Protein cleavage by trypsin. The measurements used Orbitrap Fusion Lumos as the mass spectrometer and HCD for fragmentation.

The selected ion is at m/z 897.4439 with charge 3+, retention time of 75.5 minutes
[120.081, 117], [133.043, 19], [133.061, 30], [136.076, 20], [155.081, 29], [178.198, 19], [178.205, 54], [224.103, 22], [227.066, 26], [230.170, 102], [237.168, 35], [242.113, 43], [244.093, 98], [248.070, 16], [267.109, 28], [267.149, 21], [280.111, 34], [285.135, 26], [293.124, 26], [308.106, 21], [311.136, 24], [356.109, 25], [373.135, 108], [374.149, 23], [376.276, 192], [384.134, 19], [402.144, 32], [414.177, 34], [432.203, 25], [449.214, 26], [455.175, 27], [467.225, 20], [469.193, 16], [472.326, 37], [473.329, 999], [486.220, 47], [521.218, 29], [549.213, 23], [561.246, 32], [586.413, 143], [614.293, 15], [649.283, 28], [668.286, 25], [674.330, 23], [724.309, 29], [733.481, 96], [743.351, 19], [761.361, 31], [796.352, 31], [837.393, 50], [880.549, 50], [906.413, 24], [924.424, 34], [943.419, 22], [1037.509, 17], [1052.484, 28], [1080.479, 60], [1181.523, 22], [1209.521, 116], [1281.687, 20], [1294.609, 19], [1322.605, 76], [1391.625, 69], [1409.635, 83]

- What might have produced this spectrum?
  1. DQELYFFHELSPGSC[+57.0215]FFLPK[+229.1629] | confident

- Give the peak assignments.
  120.081 imm F, 133.043 imm C(cam), 136.076 imm Y, 155.081 internal PG, 224.103 internal SPG-H2O, 227.066 b(2)-NH3, 230.170 tag ion, 237.168 y(2)(2+), 242.113 internal SPG, 244.093 b(2), 248.070 internal SC[+57.0215], 267.109 internal HE, 280.111 internal C[+57.0215]F-CO, 285.135 internal FH, 308.106 internal C[+57.0215]F, 356.109 b(3)-NH3, 373.135 b(3), 376.276 y(1), 402.144 internal PGSC[+57.0215], 414.177 internal FHE, 432.203 internal FFH, 455.175 internal C[+57.0215]FF, 467.225 internal HELS, 469.193 b(4)-NH3, 473.329 y(2), 486.220 b(4), 549.213 internal PGSC[+57.0215]F, 561.246 internal FFHE, 586.413 y(3), 649.283 b(5), 733.481 y(4), 796.352 b(6), 880.549 y(5), 943.419 b(7), 1052.484 a(8), 1080.479 b(8), 1181.523 a(9), 1209.521 b(9), 1281.687 y(9), 1294.609 a(10), 1322.605 b(10), 1391.625 b(11)-H2O, 1409.635 b(11)